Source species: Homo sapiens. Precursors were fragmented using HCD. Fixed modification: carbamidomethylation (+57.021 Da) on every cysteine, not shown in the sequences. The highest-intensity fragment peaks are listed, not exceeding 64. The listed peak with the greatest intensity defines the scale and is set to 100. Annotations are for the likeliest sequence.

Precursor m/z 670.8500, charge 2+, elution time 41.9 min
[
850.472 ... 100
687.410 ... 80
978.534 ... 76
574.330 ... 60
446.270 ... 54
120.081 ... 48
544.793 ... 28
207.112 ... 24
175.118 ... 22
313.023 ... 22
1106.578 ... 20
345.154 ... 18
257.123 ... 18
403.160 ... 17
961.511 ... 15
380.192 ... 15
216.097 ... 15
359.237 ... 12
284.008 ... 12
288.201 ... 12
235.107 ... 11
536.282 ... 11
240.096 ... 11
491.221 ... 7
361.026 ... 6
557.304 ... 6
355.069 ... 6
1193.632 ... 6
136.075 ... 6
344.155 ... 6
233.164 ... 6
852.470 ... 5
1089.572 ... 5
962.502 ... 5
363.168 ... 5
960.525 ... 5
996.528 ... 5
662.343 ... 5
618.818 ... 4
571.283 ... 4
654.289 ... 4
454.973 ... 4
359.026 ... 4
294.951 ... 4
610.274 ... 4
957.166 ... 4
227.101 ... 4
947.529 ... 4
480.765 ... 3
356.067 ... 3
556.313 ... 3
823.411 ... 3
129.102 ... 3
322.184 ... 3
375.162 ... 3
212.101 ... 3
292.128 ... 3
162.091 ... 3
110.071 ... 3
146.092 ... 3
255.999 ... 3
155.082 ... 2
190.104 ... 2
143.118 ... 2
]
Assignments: 175.118 y1 +R, 288.201 y2 +L, 359.237 y3 +A, 446.270 y4 +S, 574.330 y5 +Q, 687.410 y6 +L, 850.472 y7 +Y, 978.534 y8 +Q, 1106.578 y9 +Q, 1193.632 y10 +S, 235.107 b2 +FS, 363.168 b3 +Q, 491.221 b4 +Q, 654.289 b5 +Y, 556.313 y5-H2O, 557.304 y5-NH3, 960.525 y8-H2O, 961.511 y8-NH3, 480.765 y8-H2O^2, 1089.572 y9-NH3, 544.793 y9-H2O^2, 345.154 b3-H2O, 207.112 a2, 662.343 precursor-NH3^2, 216.097 int SQ, 257.123 int QQ, 292.128 int QY, 344.155 int SQQ, 120.081 F immonium, 136.075 Y immonium
First choice: FSQQYLQSALR
ID confidence: very strong
Monoisotopic mass: 1339.6884 Da; Share of listed intensity explained: 78%; From protein: Putative RNA-binding protein 15B (RBM15B, Q8NDT2); Position in protein: 861-871; Observed mass: 1339.685 Da